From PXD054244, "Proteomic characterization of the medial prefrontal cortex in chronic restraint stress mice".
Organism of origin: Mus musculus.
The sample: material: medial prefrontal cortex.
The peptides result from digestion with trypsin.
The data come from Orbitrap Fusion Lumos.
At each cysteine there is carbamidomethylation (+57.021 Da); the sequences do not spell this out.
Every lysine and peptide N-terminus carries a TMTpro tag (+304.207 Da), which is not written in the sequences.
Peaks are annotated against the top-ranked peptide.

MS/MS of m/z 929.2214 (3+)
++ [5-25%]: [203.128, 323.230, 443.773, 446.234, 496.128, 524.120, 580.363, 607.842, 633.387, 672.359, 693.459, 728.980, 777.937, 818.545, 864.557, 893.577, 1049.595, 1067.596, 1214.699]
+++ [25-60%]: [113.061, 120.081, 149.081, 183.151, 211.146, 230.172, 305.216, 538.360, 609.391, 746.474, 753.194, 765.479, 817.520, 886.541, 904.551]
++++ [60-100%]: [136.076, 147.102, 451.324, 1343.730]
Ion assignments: 136.076 immonium Y; 451.324 y1; 1343.730 b9; 817.520 b5; 609.391 y3; 538.360 y2; 904.551 b6; 765.479 y5; 746.474 b4; 211.146 PL internal; 183.151 PL-CO internal; 120.081 immonium F; 305.216 intact tag; 886.541 b6-H2O; 633.387 b3; 1049.595 b7-H2O; 1214.699 b8; 864.557 y6; 1067.596 b7
Ranking:
#1 VTQLASYFEPLILAAVGVASK | 99%
Formula: C118[13C]14H215N25[15N]4O35 | Calculated monoisotopic mass: 2784.6286 Da | Precursor mass error: +4.9 ppm | Taxon: Mus musculus | Measured neutral mass: 2784.642 Da